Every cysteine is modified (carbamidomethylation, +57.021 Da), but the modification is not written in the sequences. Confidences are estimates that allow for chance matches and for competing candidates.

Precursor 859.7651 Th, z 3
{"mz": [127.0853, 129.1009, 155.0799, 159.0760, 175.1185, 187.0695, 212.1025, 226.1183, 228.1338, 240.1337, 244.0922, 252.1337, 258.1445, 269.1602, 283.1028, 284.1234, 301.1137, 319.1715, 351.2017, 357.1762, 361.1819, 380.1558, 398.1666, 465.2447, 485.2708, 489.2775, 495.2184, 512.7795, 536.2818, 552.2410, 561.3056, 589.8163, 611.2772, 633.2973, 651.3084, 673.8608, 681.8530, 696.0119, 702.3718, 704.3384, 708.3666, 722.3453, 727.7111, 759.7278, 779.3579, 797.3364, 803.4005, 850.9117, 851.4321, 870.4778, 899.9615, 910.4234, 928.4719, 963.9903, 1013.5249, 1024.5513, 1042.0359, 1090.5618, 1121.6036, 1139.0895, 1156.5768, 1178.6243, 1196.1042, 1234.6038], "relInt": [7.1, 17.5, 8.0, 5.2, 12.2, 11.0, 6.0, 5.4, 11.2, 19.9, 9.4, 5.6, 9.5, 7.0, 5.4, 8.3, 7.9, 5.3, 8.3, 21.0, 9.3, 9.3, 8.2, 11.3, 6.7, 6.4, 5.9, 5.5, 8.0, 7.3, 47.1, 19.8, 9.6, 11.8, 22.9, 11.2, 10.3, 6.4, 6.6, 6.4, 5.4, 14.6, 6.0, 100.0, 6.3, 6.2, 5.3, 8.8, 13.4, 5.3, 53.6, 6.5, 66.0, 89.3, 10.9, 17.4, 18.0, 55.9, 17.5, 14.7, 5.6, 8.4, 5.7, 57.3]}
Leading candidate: GEGGPPGVAGPPGGSGPAGPPGPQGVKGER, probability 99%
Mods: none
Monoisotopic mass: 2576.2732 Da
Error: +0.1 ppm
Backbone bonds with an ion: 19 of 29
Protein: Collagen alpha-1(III) chain (COL3A1, P02461)
Taxon: Homo sapiens
Observed mass: 2576.273 Da
Order taken from the database: G1-E2, P12-S15, P17-A18, P21-G22, P23-V26, G28-E29
Peaks accounted for:
127.0853 → int(GP-CO)
155.0799 → int(GP)
159.0760 → a2
175.1185 → y1
187.0695 → b2
212.1025 → int(GGP)
226.1183 → int(PQ)
228.1338 → int(GVA)
244.0922 → b3
252.1337 → int(GPP)
283.1028 → b4-H2O
301.1137 → b4
351.2017 → int(PPGV)
361.1819 → y3
380.1558 → b5-H2O
398.1666 → b5
489.2775 → y4
495.2184 → b6
512.7795 → y10²⁺
536.2818 → int(PGPQGV)
552.2410 → b7
561.3056 → y11²⁺
589.8163 → y12²⁺
633.2973 → b8-H2O
651.3084 → b8
673.8608 → y14²⁺
702.3718 → y15²⁺
704.3384 → b9-H2O
722.3453 → b9
851.4321 → y19²⁺
870.4778 → y8
899.9615 → y20²⁺
928.4719 → y21²⁺
963.9903 → y22²⁺
1013.5249 → y23²⁺
1024.5513 → y10
1042.0359 → y24²⁺
1090.5618 → y25²⁺
1121.6036 → y11
1139.0895 → y26²⁺
1178.6243 → y12
1196.1042 → y28²⁺

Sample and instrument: Sample: Homo sapiens. Enzymatic digestion was performed using trypsin. Dissociation method: HCD.